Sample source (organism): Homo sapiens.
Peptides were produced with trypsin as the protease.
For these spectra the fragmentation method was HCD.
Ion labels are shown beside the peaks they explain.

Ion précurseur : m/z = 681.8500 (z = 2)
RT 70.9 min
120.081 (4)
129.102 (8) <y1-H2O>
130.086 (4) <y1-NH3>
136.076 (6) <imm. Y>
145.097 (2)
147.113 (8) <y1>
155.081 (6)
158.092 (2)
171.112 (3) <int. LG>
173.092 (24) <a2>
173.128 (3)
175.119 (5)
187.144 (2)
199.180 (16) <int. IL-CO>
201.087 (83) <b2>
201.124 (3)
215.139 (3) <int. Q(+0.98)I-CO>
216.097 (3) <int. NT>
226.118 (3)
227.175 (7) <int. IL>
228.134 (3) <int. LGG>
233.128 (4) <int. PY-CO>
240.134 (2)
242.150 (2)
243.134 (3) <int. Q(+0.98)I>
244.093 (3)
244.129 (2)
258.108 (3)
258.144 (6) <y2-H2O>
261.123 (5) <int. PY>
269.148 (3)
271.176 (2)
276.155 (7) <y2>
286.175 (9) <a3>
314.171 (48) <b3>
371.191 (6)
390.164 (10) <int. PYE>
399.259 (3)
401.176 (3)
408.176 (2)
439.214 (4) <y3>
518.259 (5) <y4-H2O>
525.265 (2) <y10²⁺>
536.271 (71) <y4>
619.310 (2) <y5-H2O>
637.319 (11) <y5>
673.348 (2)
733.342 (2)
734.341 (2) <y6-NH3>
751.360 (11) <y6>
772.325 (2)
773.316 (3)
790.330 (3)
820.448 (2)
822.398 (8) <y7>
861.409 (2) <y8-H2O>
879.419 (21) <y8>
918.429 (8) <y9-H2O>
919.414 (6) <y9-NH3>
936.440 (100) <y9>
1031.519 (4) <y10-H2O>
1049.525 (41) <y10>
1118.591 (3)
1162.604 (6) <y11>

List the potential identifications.
  AQ(+0.98)ILGGANTPYEK (90%)

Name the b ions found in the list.
b2 and b3.

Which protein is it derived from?
Ubiquitin-conjugating enzyme E2 T (UBE2T, Q9NPD8), residues 36 to 48.